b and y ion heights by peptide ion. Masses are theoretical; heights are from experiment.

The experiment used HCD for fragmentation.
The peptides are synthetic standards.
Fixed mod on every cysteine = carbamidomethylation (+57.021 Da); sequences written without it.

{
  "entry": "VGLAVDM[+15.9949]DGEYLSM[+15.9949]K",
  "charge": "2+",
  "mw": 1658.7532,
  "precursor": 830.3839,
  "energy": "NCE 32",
  "peak_list": [[147.113, 37, "y1"], [157.097, 24, "b2"], [270.181, 100, "b3"], [294.148, 32, "y2"], [341.218, 93, "b4"], [381.180, 76, "y3"], [494.264, 41, "y4"], [657.328, 37, "y5"], [843.392, 42, "y7"], [958.419, 37, "y8"], [1105.454, 25, "y9"], [1220.481, 71, "y10"], [1319.549, 22, "y11"]]
}

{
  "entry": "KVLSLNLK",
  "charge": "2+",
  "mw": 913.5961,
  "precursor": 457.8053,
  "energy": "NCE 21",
  "peak_list": [[147.113, 7, "y1"], [228.171, 12, "b2"], [260.197, 3, "y2"], [341.255, 5, "b3"], [374.240, 2, "y3"], [487.324, 2, "y4"], [574.356, 18, "y5"], [655.414, 4, "b6"], [687.440, 100, "y6"], [768.498, 8, "b7"], [786.508, 73, "y7"]]
}

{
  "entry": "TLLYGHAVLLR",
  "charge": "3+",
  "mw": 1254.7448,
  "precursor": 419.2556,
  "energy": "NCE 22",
  "peak_list": [[175.119, 1, "y1"], [215.139, 16, "b2"], [288.203, 1, "y2"], [328.223, 1, "b3"], [343.187, 1, "b6²⁺"], [354.729, 6, "y6²⁺"], [383.240, 11, "y7²⁺"], [401.287, 2, "y3"], [464.772, 23, "y8²⁺"], [500.355, 3, "y4"], [521.314, 100, "y9²⁺"], [571.393, 5, "y5"], [577.856, 8, "y10²⁺"], [685.367, 1, "b6"], [708.452, 1, "y6"], [765.473, 5, "y7"], [928.536, 1, "y8"]]
}

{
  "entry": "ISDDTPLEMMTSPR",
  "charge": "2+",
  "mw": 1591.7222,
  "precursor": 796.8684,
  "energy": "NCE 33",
  "peak_list": [[175.119, 9, "y1"], [201.123, 15, "b2"], [272.172, 9, "y2"], [316.150, 4, "b3"], [359.204, 9, "y3"], [431.177, 7, "b4"], [460.251, 8, "y4"], [531.260, 16, "y9²⁺"], [532.225, 6, "b5"], [581.783, 3, "y10²⁺"], [591.292, 12, "y5"], [629.278, 2, "b6"], [722.332, 23, "y6"], [742.362, 1, "b7"], [851.375, 22, "y7"], [964.459, 10, "y8"], [1061.512, 100, "y9"], [1162.559, 11, "y10"], [1277.586, 6, "y11"], [1392.613, 9, "y12"], [1479.645, 8, "y13"]]
}

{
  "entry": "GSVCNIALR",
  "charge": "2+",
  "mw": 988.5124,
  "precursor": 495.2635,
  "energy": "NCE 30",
  "peak_list": [[145.061, 5, "b2"], [175.119, 12, "y1"], [244.129, 1, "b3"], [288.203, 9, "y2"], [359.240, 29, "y3"], [373.703, 11, "y6²⁺"], [423.237, 7, "y7²⁺"], [472.324, 14, "y4"], [586.367, 47, "y5"], [746.398, 100, "y6"], [845.466, 14, "y7"]]
}

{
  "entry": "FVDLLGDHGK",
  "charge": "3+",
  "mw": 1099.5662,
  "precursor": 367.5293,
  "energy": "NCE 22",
  "peak_list": [[147.113, 2, "y1"], [171.100, 1, "y3²⁺"], [204.134, 7, "y2"], [228.614, 4, "y4²⁺"], [247.144, 25, "b2"], [257.124, 8, "y5²⁺"], [313.666, 22, "y6²⁺"], [341.193, 23, "y3"], [362.171, 29, "b3"], [370.208, 13, "y7²⁺"], [427.722, 44, "y8²⁺"], [456.220, 11, "y4"], [475.255, 12, "b4"], [477.256, 20, "y9²⁺"], [513.242, 100, "y5"], [588.339, 1, "b5"], [626.326, 70, "y6"], [739.410, 7, "y7"], [854.437, 6, "y8"]]
}

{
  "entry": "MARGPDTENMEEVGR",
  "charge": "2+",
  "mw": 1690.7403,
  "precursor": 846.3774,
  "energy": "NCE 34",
  "peak_list": [[175.119, 28, "y1"], [203.085, 4, "b2"], [232.140, 14, "y2"], [331.209, 31, "y3"], [359.186, 42, "b3"], [416.207, 9, "b4"], [460.251, 24, "y4"], [628.287, 96, "b6"], [720.334, 9, "y6"], [834.377, 21, "y7"], [858.377, 6, "b8"], [963.420, 6, "y8"], [1064.468, 100, "y9"], [1179.495, 6, "y10"], [1232.503, 16, "b11"], [1276.547, 9, "y11"], [1333.569, 56, "y12"], [1361.546, 27, "b12"]]
}

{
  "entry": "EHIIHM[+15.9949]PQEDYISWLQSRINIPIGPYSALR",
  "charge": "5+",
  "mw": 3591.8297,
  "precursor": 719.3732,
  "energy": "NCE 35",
  "peak_list": [[175.119, 15, "y1"], [267.109, 24, "b2"], [288.203, 6, "y2"], [305.171, 1, "y5²⁺"], [353.698, 32, "y6²⁺"], [359.240, 10, "y3"], [380.193, 17, "b3"], [382.208, 15, "y7²⁺"], [389.189, 2, "b6²⁺"], [446.272, 38, "y4"], [487.277, 15, "y9²⁺"], [493.277, 6, "b4"], [501.745, 6, "b8²⁺"], [566.266, 5, "b9²⁺"], [609.336, 39, "y5"], [623.780, 38, "b10²⁺"], [630.336, 7, "b5"], [705.311, 34, "b11²⁺"], [706.388, 37, "y6"], [760.700, 6, "b18³⁺"], [761.853, 10, "b12²⁺"], [763.410, 100, "y7"], [777.371, 13, "b6"], [778.949, 4, "y14²⁺"], [798.395, 3, "b19³⁺"], [805.369, 10, "b13²⁺"], [836.409, 3, "b20³⁺"], [842.978, 14, "y15²⁺"], [876.494, 16, "y8"], [899.520, 8, "y16²⁺"], [973.547, 20, "y9"], [992.560, 3, "y17²⁺"], [1002.483, 2, "b8"], [1036.076, 5, "y18²⁺"], [1254.110, 6, "b20²⁺"], [1310.652, 2, "b21²⁺"], [1409.615, 2, "b11"]]
}

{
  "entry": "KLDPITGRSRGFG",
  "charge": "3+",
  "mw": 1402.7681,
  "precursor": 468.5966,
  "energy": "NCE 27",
  "peak_list": [[223.108, 1, "y2"], [242.186, 2, "b2"], [340.185, 4, "y6²⁺"], [357.213, 8, "b3"], [368.696, 1, "y7²⁺"], [419.220, 1, "y8²⁺"], [454.266, 1, "b4"], [475.762, 1, "y9²⁺"], [523.262, 1, "y5"], [524.288, 100, "y10²⁺"], [567.350, 1, "b5"], [581.802, 45, "y11²⁺"], [638.344, 57, "y12²⁺"]]
}

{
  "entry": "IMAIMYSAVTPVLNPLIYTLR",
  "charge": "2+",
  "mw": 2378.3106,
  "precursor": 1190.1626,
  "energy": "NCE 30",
  "peak_list": [[175.119, 15, "y1"], [245.132, 15, "b2"], [288.203, 3, "y2"], [316.169, 47, "b3"], [389.251, 4, "y3"], [429.253, 17, "b4"], [552.314, 7, "y4"], [560.294, 3, "b5"], [875.535, 12, "y7"], [1298.783, 100, "y11"], [1399.831, 62, "y12"], [1498.899, 24, "y13"], [1569.936, 11, "y14"], [1656.968, 23, "y15"], [1820.032, 13, "y16"]]
}

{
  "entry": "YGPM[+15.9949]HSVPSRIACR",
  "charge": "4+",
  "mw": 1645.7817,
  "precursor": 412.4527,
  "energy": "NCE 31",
  "peak_list": [[175.119, 29, "y1"], [221.092, 13, "b2"], [287.157, 11, "y7³⁺"], [381.706, 8, "y6²⁺"], [394.877, 17, "y10³⁺"], [430.232, 100, "y7²⁺"], [443.889, 7, "y11³⁺"], [476.240, 32, "y12³⁺"], [479.766, 24, "y8²⁺"], [495.247, 85, "y13³⁺"], [519.271, 9, "y4"], [523.282, 80, "y9²⁺"], [591.812, 89, "y10²⁺"], [665.329, 22, "y11²⁺"]]
}